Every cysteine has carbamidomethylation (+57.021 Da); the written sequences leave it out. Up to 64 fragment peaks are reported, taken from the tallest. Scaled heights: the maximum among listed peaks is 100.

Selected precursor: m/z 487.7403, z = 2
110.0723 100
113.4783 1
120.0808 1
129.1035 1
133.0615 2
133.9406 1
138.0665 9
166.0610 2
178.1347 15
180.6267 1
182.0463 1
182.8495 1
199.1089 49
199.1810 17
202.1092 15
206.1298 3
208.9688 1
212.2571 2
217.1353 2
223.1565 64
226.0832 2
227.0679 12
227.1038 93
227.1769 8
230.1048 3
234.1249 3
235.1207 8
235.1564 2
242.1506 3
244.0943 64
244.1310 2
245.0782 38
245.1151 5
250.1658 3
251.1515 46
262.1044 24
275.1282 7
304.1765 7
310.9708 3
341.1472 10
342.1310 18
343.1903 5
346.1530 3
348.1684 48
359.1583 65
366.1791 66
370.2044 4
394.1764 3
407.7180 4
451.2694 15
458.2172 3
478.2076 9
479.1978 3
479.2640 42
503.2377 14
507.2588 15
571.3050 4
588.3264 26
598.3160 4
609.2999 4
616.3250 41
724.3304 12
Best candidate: HIDIHPEN
Chance of being right: 0.99
PTMs: none
Chemical formula: C42H63N13O14
Calculated mass: 973.4617 Da
Backbone bonds with an ion: 6 of 7
From protein: Glucosamine-6-phosphate deaminase 1 (GNPDA1, P46926)
Protein positions: 96-103
Species: Homo sapiens
Observed mass: 973.466 Da
Order not fixed by the main ion series: H1-I2
Peak identities: 133.0615: y1, 262.1044: y2, 359.1583: y3, 609.2999: y5, 724.3304: y6, 251.1515: b2, 366.1791: b3, 479.2640: b4, 616.3250: b5, 244.0943: y2-H2O, 245.0782: y2-NH3, 341.1472: y3-H2O, 342.1310: y3-NH3, 478.2076: y4-H2O, 348.1684: b3-H2O, 598.3160: b5-H2O, 223.1565: a2, 451.2694: a4, 588.3264: a5, 199.1089: internal PE-CO, 227.1038: internal PE, 235.1207: internal HP, 110.0723: immonium H

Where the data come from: The sample is from Homo sapiens. Which fragmentation method? HCD.